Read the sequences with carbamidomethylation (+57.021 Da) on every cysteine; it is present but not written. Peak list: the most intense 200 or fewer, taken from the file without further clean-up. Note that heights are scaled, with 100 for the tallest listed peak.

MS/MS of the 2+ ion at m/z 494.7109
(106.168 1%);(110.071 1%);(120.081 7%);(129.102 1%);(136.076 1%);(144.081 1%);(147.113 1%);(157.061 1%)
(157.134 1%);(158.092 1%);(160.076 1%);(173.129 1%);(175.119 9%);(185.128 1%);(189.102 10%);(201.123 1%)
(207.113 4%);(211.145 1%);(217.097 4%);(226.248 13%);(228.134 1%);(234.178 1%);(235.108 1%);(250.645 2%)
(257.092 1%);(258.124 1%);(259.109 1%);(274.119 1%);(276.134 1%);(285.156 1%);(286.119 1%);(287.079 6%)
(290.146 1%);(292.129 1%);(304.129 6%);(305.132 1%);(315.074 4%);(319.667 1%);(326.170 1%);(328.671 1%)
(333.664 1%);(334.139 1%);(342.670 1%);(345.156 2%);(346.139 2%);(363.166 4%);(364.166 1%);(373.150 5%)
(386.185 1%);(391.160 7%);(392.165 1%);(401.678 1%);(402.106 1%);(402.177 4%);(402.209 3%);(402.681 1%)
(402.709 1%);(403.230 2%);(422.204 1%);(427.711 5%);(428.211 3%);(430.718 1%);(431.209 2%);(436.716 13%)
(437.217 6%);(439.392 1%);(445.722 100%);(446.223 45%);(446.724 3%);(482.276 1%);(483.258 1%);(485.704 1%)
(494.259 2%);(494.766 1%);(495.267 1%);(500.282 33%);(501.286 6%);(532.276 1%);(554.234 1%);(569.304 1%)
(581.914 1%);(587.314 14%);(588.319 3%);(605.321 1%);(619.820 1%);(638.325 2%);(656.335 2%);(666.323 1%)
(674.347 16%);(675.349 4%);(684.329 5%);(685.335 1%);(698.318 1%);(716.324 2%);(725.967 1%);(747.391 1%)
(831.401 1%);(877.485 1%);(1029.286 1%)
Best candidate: S[Phospho]FSSPLDR - 99%
PTMs: phosphorylation on S1; Calculated monoisotopic mass: 987.4063 Da; Intensity explained: 72%; Backbone bonds with an ion: 6 of 7; Neutral mass: 987.407 Da; Order taken from the database: S1-F2
Assignments: Imm-F (120.081) | y1-NH3 (158.092) | y1 (175.119) | int. FS-CO (207.113) | int. PL (211.145) | b2-H3PO4 (217.097) | int. FS (235.108) | y4 2+ (250.645) | y5-H2O 2+ (285.156) | a2 (287.079) | y2 (290.146) | b3-H3PO4 (304.129) | b3-H3PO4 13C (305.132) | b2 (315.074) | int. PLD (326.170) | y6-H2O 2+ (328.671) | b4-H3PO4 (391.160) | b4-H3PO4 13C (392.165) | b3 (402.106) | y7-H2O 2+ (402.209) | y7-H2O 2+ 13C (402.709) | y3 (403.230) | parent-H3PO4 2+ (445.722) | parent-H3PO4 2+ 13C (446.223) | parent-H3PO4 2+ 13C2 (446.724) | y4-H2O (482.276) | y4-NH3 (483.258) | parent-H2O 2+ (485.704) | y4 (500.282) | y4 13C (501.286) | y5-H2O (569.304) | y5 (587.314) | y5 13C (588.319) | y6-H2O (656.335) | y6 (674.347) | y6 13C (675.349) | b7-H3PO4 (716.324)

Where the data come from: The specimen is from Arabidopsis thaliana. Conditions of this sample: strain: Col-0; genotype: wild type; material: root; treatment: abscisic acid (ABA); dose: 50 µM; time: 0 min; extract: phosphopeptide enrichment (HAMMOC). The peptides come from proteins digested with trypsin. Mass spectrometer Q Exactive, fragmentation HCD.